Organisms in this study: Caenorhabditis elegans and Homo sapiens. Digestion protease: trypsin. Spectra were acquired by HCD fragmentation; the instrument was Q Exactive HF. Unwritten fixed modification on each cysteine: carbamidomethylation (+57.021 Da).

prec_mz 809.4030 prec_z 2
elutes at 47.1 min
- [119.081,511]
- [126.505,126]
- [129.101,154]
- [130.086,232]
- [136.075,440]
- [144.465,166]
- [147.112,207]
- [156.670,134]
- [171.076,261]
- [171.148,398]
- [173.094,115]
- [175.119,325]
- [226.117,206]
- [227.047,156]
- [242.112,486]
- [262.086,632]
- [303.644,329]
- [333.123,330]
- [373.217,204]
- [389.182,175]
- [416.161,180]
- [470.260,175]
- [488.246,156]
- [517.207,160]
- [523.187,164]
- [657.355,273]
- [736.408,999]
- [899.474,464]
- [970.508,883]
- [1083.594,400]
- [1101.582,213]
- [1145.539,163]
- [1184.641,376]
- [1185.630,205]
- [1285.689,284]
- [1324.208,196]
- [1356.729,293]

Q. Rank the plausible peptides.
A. TCATTIAYPHEVVR
Match probability: 0.99

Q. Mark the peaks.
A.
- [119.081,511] ?
- [126.505,126] ?
- [129.101,154] ?
- [130.086,232] ?
- [136.075,440] Imm-Y
- [144.465,166] ?
- [147.112,207] ?
- [156.670,134] ?
- [171.076,261] ?
- [171.148,398] ?
- [173.094,115] internal AT
- [175.119,325] y1
- [226.117,206] ?
- [227.047,156] ?
- [242.112,486] ?
- [262.086,632] b2
- [303.644,329] ?
- [333.123,330] b3
- [373.217,204] ?
- [389.182,175] ?
- [416.161,180] b4-H2O
- [470.260,175] ?
- [488.246,156] ?
- [517.207,160] b5-H2O
- [523.187,164] ?
- [657.355,273] ?
- [736.408,999] y6
- [899.474,464] y7
- [970.508,883] y8
- [1083.594,400] y9
- [1101.582,213] ?
- [1145.539,163] ?
- [1184.641,376] y10
- [1185.630,205] ?
- [1285.689,284] y11
- [1324.208,196] ?
- [1356.729,293] y12

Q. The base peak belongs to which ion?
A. You are looking at y6 at m/z 736.408, which corresponds to the last 6 residues (PHEVVR), charge 1+.